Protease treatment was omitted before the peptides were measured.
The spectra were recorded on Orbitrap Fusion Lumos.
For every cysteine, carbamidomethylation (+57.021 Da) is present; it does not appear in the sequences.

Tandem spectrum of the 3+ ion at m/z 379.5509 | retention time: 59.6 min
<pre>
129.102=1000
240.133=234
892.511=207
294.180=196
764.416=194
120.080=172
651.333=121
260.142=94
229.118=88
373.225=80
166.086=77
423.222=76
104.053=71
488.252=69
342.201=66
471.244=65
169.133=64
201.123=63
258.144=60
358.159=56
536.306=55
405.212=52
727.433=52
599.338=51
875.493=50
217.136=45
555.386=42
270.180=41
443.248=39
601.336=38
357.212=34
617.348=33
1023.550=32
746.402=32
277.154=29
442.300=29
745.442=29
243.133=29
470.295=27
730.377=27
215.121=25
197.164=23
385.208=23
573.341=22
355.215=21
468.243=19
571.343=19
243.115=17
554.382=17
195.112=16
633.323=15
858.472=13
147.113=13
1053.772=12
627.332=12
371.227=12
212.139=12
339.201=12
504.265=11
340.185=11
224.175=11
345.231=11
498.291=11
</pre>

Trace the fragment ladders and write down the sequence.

The neutral mass of the precursor (m/z 379.5509, 3+) is 1135.631 Da.

y ladder from the C-terminus, baseline water + proton = 19.018:
y1 166.086: +147.068 = F
y2 294.180: +128.094 = K
y3 423.222: +129.042 = E
y4 536.306: +113.084 = L/I
y5 651.333: +115.027 = D
y6 764.416: +113.083 = L/I
y7 892.511: +128.095 = K
y8 1023.550: +131.039 = M
From the last y ion to the intact peptide (MH+): 113.09 = L/I

b series from the N-terminal end, starting value H+ (1.007):
b? 373.225: +372.218 = a stretch of undetermined residues
b? 601.336: +228.111 = a gap that could be D + L/I, or E + V, or M + P

With a calculated mass of 1135.631 Da, IMKIDIEKF is the matched peptide. These steps cannot tell L from I.

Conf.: high
Ions assigned: 104.053 is Imm-M, 120.080 is Imm-F, 166.086 is y(1), 217.136 is a(2), 260.142 is y(4)-NH3^2, 277.154 is y(2)-NH3, 294.180 is y(2), 342.201 is int. IDI, 345.231 is a(3), 355.215 is b(3)-H2O, 357.212 is int. KID, 358.159 is int. DIE, 371.227 is int. IEK, 373.225 is b(3), 405.212 is y(3)-H2O, 423.222 is y(3), 470.295 is int. KIDI, 471.244 is int. IDIE, 488.252 is int. MKID, 536.306 is y(4), 573.341 is a(5), 601.336 is b(5), 633.323 is y(5)-H2O, 651.333 is y(5), 746.402 is y(6)-H2O, 764.416 is y(6), 875.493 is y(7)-NH3, 892.511 is y(7), 1023.550 is y(8)